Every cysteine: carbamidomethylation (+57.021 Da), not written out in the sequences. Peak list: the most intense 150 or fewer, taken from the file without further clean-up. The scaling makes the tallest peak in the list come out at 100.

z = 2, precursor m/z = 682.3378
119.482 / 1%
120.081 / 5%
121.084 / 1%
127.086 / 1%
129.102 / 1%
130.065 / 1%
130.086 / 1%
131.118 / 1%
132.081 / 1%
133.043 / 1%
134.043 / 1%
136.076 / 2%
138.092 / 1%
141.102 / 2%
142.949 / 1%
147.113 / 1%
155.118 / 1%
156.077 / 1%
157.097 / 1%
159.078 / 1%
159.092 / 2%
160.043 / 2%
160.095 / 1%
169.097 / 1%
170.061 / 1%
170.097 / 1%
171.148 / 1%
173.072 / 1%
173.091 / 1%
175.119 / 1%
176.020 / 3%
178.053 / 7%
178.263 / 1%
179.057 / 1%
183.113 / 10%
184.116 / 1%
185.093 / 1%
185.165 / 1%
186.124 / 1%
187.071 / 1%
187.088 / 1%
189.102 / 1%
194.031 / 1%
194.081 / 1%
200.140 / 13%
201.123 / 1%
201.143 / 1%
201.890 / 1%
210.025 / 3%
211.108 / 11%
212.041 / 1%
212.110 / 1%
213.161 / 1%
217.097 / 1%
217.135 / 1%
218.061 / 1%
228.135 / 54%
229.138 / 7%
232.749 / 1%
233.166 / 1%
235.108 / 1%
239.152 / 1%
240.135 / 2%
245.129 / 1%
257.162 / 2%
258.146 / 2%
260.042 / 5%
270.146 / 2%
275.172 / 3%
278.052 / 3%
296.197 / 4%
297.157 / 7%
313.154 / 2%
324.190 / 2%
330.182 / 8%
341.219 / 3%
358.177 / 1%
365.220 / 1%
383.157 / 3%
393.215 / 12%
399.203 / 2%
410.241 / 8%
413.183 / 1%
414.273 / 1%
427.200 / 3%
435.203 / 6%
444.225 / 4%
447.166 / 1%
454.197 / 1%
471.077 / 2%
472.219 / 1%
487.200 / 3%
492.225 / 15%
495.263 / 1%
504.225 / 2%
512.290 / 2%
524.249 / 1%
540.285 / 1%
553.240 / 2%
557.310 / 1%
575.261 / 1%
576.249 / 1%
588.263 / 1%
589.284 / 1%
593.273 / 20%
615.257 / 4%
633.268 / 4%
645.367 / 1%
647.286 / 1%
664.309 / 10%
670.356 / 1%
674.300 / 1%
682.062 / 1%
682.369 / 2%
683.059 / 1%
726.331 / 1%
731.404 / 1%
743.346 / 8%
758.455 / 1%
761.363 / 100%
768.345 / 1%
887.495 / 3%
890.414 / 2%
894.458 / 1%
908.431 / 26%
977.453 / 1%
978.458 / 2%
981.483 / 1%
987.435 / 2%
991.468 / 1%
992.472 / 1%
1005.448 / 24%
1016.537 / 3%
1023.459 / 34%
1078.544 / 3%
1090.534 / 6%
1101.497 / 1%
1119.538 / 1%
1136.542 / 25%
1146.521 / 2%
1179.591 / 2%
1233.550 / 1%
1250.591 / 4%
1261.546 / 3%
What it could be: {"LNIS[+27.9949]FPATGCQK": 0.90}
Modified residues: formylation on S4
Chemical formula: C59H94N16O19S
Calculated mass: 1362.6602 Da
Precursor mass error: +0.6 ppm
Bonds covered: 11 of 11
From protein: Small ribosomal subunit protein eS6 (Rps6, P62754)
Observed mass: 1362.661 Da
Fragment assignments: 761.363: y7; 228.135: b2; 1023.459: y9; 908.431: y8; 1136.542: y10; 1005.448: y9-H2O; 593.273: y5; 492.225: y4; 200.140: a2; 211.108: b2-NH3; 664.309: y6; 743.346: y7-H2O; 229.138: b2 isotope; 435.203: y3; 120.081: imm. F; 615.257: int PATGCQ; 1250.591: y11; 341.219: b3; 487.200: int PATGC; 275.172: y2; 258.146: y2-NH3; 141.102: int PA-CO; 270.146: int PAT; 324.190: b3-NH3; 257.162: y2-H2O; 890.414: y8-H2O; 201.143: a2 isotope; 169.097: int PA; 129.102: y1-H2O; 447.166: int TGCQ; 212.110: b2-NH3 isotope; 147.113: y1; 576.249: y5-NH3; 575.261: y5-H2O; 218.061: int GC; 159.078: int TG; 133.043: imm. C(cam); 647.286: y6-NH3; 245.129: int FP; 217.135: int FP-CO; 1233.550: y11-NH3; 130.086: y1-NH3; 121.084: imm. F isotope; 173.091: int AT

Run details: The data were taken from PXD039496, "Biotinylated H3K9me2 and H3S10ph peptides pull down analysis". The sample was prepared from Mus musculus. The digestion used trypsin. MS instrument: Orbitrap Fusion Lumos. Fragment peaks have been charge-reduced to 1+ wherever their charge could be determined.